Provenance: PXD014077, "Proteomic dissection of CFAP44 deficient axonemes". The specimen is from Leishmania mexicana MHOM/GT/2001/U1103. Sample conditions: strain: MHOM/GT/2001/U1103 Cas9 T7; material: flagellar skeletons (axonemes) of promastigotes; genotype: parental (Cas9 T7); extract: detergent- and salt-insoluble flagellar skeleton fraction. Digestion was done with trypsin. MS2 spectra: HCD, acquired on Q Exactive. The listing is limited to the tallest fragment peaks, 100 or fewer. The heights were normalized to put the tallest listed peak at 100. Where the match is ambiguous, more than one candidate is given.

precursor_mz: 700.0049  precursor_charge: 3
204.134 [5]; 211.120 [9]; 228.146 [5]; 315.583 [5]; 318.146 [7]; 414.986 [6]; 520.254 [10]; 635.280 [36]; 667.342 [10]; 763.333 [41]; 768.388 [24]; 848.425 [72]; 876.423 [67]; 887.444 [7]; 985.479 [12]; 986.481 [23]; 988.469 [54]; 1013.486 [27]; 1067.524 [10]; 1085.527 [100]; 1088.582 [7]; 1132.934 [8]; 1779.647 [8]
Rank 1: ARYEDAGLHPGYTYSLER
Match probability: 0.99
Mods: none; Calculated mass: 2096.9916 Da; Mass error: +0.6 ppm; Explained intensity: 86%; Cleavages seen: 9 of 17; Measured neutral mass: 2096.993 Da; Residues the ladder does not order: A1-R2, Y3-E4, A6-G7, G11-Y12, Y14-R18
Annotated peaks: b2-NH3 211.120, b2 228.146, b5^2+ 318.146, b4 520.254, b5 635.280, y5 667.342, b7 763.333, y6 768.388, a8 848.425, b8 876.423, y8 988.469, b9 1013.486, y9-H2O 1067.524, y9 1085.527